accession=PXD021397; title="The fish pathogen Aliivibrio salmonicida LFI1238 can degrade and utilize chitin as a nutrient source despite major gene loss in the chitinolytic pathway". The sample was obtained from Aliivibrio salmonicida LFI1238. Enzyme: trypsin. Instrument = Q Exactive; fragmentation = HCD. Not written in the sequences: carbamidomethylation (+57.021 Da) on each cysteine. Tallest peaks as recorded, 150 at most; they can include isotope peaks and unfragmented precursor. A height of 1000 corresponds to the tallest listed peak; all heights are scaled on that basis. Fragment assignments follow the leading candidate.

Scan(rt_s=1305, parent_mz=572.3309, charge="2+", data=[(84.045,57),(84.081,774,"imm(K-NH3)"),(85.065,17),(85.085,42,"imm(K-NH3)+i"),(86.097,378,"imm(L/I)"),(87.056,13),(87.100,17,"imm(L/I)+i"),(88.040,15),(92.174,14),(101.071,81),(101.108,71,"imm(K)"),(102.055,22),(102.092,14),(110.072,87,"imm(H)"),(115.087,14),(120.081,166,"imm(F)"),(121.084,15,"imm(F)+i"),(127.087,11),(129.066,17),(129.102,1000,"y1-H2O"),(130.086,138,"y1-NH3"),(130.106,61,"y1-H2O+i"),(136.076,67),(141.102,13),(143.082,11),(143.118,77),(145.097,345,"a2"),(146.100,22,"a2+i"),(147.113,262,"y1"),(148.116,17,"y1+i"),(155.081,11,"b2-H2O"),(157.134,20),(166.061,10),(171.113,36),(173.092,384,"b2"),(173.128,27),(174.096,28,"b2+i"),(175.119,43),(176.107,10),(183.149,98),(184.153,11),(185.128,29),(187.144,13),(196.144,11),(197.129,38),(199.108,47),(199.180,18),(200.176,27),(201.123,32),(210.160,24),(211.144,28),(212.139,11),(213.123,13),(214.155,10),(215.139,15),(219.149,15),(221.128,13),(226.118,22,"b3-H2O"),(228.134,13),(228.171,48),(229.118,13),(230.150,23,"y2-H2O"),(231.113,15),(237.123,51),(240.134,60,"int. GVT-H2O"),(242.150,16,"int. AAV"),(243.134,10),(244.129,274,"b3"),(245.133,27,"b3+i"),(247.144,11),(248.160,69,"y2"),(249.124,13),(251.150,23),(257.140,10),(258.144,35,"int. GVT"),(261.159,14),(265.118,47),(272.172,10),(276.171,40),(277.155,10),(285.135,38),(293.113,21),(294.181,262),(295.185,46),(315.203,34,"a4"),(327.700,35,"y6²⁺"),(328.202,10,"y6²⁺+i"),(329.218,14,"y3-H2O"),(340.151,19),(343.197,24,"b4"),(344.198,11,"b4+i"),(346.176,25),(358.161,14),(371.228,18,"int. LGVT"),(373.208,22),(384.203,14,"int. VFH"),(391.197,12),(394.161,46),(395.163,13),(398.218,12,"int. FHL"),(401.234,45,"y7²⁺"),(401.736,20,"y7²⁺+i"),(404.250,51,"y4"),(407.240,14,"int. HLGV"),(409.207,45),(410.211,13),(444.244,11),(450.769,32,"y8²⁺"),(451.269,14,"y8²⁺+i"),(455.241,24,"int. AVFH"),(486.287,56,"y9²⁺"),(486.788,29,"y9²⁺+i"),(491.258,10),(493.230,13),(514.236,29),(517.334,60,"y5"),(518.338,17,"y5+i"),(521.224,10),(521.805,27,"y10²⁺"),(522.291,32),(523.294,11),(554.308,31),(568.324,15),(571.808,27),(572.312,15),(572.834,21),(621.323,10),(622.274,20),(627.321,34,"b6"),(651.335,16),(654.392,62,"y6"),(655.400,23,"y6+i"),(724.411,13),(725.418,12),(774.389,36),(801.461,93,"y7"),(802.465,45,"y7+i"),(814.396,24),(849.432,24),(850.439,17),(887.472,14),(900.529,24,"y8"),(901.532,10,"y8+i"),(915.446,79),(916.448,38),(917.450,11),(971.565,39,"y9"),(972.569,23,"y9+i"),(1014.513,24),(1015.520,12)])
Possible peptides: {"TAAVFHLGVTK": 0.99}
Monoisotopic mass: 1142.6448 Da
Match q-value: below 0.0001
Organism: Aliivibrio salmonicida
Residues the ladder does not order: G8-V9
Further peaks fit a co-eluting peptide: KVTYEIDFK (2+), giving 228.171 (b2), 294.181 (y2), 409.207 (y3), 522.291 (y4), 621.323 (b5), 651.335 (y5), 814.396 (y6), 849.432 (b7), 915.446 (y7), 1014.513 (y8)